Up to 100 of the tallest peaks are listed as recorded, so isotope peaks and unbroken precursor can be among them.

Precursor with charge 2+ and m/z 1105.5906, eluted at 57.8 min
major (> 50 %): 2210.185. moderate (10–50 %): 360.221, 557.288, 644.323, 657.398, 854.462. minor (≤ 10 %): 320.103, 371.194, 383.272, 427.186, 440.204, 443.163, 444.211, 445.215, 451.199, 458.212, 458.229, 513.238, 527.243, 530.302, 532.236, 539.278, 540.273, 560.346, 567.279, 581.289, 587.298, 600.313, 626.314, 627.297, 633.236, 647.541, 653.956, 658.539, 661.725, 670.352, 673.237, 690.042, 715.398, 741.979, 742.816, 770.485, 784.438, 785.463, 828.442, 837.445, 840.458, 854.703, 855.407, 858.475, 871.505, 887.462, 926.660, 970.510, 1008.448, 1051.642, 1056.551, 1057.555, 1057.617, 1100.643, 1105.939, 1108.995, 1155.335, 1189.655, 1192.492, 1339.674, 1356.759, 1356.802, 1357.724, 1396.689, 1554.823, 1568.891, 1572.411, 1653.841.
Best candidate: VSQEISPLPAMWTLPSIAAAK, 0.99
Mods: none
Elemental formula: C101H164N24O29S
Precursor error: -6.8 ppm
Protein match: Carboxypeptidase S1 (CCNA_03531, A0A0H3CDB9)
Protein positions: 253-273
Protein's organism: Caulobacter vibrioides
Observed mass: 2209.167 Da
Order not shown by the fragments: V1-E4, P7-L8, P9-M11, S16-I17, A18-K21
Interpreted peaks: 360.22 y4, 560.35 y6, 657.40 y7, 770.49 y8, 1057.62 y10, 1356.76 y13, 444.21 b4, 557.29 b5, 644.32 b6, 854.46 b8, 1339.67 b12, 670.35 y13-NH3++, 427.19 b4-NH3, 539.28 b5-H2O, 540.27 b5-NH3, 626.31 b6-H2O, 627.30 b6-NH3, 837.45 b8-NH3, 371.19 int QEI, 458.23 int SQEI

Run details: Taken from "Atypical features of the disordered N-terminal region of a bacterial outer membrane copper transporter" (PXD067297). Organism(s): Caulobacter vibrioides NA1000. The sample: strain: NA1000; medium: PYE. Cleavage enzyme: trypsin. Instrument used: timsTOF Pro.